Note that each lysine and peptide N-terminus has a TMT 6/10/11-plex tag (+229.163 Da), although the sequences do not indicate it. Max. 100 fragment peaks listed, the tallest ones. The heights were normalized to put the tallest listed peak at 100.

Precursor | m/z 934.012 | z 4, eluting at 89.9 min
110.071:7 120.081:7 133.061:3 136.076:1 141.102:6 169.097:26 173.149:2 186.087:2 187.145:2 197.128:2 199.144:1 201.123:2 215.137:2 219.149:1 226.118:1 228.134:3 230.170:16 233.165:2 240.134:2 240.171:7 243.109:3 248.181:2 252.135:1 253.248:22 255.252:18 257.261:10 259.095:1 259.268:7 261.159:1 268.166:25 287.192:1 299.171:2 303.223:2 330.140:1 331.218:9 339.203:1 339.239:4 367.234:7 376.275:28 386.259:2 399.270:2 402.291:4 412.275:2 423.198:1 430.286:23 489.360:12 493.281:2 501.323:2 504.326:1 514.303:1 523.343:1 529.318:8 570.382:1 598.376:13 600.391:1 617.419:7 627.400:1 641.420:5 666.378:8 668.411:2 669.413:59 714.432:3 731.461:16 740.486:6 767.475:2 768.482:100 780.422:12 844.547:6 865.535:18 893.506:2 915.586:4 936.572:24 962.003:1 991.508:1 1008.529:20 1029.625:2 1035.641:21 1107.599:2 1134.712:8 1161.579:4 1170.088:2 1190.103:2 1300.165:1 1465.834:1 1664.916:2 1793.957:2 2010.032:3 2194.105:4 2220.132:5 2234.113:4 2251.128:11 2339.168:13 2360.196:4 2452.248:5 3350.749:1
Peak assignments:
ion	m/z
y1	376.275
y2	489.360
y3	617.419
y4	731.461
y5	844.547
y6	915.586
y7	1029.625
y13	1664.916
y14	1793.957
y15²⁺	962.003
y16	2010.032
y20	2339.168
y20²⁺	1170.088
y21	2452.248
y22²⁺	1300.165
b1	331.218
b2	430.286
b4	598.376
b5	669.413
b6	768.482
b7	865.535
b8	936.572
b9	1035.641
b10	1134.712
b20	2220.132
y3-NH3	600.391
y4-NH3	714.432
y19-H2O	2234.113
y20-NH3²⁺	1161.579
b2-H2O	412.275
b22-H2O	2360.196
a1	303.223
a2	402.291
a4	570.382
a5	641.420
a6	740.486
int PA-CO	141.102
int PA	169.097
int GQ	186.087
int VP	197.128
int VV	199.144
int LS	201.123
int NL	228.134
int FL-CO	233.165
int PAA	240.134
int NQ	243.109
int EE	259.095
int FL	261.159
int VPA	268.166
int LNA	299.171
int SGGQ	330.140
int VPAA	339.203
int VPAV	367.234
int PAVVF	514.303
Imm-F	120.081
whole tag	230.170
Peptide call: TVPAAVPAVVFLSGGQSEEEASVNLNAINQIK with a sodium ion in place of a proton (+21.982 Da); the site is not settled
Match confidence: high
Observed mass: 3732.019 Da

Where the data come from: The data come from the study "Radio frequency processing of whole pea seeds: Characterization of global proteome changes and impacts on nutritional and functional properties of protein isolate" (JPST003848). Species of origin: Lathyrus oleraceus subsp. oleraceus. Recorded for this sample: material: seed protein isolate. The protease used was trypsin. The peptides were measured on Q Exactive.